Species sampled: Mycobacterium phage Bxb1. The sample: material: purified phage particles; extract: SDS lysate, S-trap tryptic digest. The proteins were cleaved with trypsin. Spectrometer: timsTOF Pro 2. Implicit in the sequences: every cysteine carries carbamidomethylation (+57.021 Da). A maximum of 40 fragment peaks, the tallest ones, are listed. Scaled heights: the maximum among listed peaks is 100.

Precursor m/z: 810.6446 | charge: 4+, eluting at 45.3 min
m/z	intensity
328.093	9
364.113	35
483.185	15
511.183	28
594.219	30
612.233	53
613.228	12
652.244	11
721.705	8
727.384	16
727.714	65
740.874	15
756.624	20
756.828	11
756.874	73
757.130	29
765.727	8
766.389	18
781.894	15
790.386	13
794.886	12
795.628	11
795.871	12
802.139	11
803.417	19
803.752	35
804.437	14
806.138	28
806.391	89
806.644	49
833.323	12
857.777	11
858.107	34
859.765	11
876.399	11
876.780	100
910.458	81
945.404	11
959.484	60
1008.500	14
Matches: {"DTM(+15.99)FTGYLDPVQAKDYFAEAEKTSIVQR": 0.90}
Mods: oxidation on M3 | Chemical formula: C144H219N35O48S | Theoretical neutral mass: 3238.5492 Da | Intensity explained: 62% | Cleavages seen: 8 of 27 | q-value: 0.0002 | Species: Mycobacterium phage | Residues whose order the peaks leave open: D1-T2, P10-R28
Fragment annotation: y23 3+ (876.780), prec-NH3 4+ (806.391), y24 3+ (910.458), y25 3+ (959.484), b5 (612.233), prec-NH3 4+ isotope (806.644), b3 (364.113), y21 3+ isotope (803.752), b5-H2O (594.219), b4 (511.183), prec-H2O 4+ (806.138), y26 4+ (756.624), y21 3+ (803.417), y19 3+ (727.384), y26 3+ (1008.500), y22 3+ (857.777), b8 (945.404), y20 3+ (765.727)